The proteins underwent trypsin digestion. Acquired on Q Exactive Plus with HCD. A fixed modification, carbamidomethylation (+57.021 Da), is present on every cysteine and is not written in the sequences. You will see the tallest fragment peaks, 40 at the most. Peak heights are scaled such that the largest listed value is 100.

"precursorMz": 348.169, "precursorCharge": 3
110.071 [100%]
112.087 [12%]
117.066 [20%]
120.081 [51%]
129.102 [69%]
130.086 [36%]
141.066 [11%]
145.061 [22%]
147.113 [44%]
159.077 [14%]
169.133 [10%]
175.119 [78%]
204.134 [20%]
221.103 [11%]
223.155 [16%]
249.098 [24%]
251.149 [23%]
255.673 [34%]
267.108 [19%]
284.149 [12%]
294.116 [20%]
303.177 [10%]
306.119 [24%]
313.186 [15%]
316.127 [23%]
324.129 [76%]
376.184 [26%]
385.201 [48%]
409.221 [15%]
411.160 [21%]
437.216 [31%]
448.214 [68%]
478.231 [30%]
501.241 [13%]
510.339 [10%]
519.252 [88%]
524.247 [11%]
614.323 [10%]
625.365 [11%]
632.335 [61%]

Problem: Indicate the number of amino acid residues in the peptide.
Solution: The peptide has 10 residues.

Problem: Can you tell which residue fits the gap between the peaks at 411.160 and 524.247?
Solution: The spacing comes out at 113.087. That corresponds to leucine or isoleucine (L/I), residue mass 113.084.

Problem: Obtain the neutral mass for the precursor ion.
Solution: 1041.485 Da, which is the difference m/z − 1.00728 multiplied by 3.

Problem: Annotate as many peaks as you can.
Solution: 175.119 (y1), 448.214 (y4), 519.252 (y5), 632.335 (y6), 385.201 (y7^2+), 478.231 (y9^2+), 145.061 (b2), 411.160 (b4), 524.247 (b5), 501.241 (y5-H2O), 614.323 (y6-H2O), 117.066 (a2), 141.066 (internal TG-H2O), 159.077 (internal TG), 223.155 (internal HL-CO), 249.098 (internal EH-H2O), 251.149 (internal HL), 267.108 (internal EH), 306.119 (internal GEH-H2O), 324.129 (internal GEH), 437.216 (internal GEHL), 110.071 (imm(H)), 112.087 (imm(R-NH3))

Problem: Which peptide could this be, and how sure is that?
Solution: SGEHLATGDR
Reliability: firm, 99%
Runners-up: none

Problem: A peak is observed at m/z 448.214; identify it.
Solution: The peak at m/z 448.214 belongs to y4, i.e. the last 4 residues (TGDR), charge 1+.

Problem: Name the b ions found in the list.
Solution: b2, b4 and b5.

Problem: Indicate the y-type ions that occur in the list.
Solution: y1, y4, y5, y6, y7 and y9.